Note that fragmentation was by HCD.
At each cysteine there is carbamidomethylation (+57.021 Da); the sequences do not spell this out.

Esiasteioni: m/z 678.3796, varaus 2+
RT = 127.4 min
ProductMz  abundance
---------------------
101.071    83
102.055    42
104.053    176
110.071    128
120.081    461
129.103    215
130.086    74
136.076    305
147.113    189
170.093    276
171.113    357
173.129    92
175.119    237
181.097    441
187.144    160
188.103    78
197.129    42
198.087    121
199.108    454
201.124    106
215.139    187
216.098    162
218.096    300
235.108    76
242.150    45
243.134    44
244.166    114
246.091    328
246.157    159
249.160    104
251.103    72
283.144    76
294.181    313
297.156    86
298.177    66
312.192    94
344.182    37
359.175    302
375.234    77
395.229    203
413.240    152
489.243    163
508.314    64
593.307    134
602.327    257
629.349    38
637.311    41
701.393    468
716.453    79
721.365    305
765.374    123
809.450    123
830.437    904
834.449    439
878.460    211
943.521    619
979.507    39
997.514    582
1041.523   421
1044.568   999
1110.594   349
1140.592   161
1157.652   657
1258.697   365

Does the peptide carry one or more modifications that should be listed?
No modification to report.

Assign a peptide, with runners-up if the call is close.
PTLTLEVLNEAR
Certainty: 99%

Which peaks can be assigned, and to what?
y9 = 1044.57, y7 = 830.44, y10 = 1157.65, y8 = 943.52, y6 = 701.39, b2 = 199.11, b2-H2O = 181.10, y11 = 1258.70, a2 = 171.11, b3-H2O = 294.18, y5 = 602.33, y1 = 175.12, b4-H2O = 395.23, internal TL = 215.14, y4 = 489.24, internal TL-CO = 187.14, y2 = 246.16, b4 = 413.24, b3 = 312.19, b5-H2O = 508.31, internal LE = 243.13, internal TL-H2O = 197.13, imm(E) = 102.06, internal TLE = 344.18

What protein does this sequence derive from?
Protein-glutamine gamma-glutamyltransferase E (TGM3, Q08188), residues 595 to 606.

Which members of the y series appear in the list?
y1, y2, y4, y5, y6, y7, y8, y9, y10 and y11.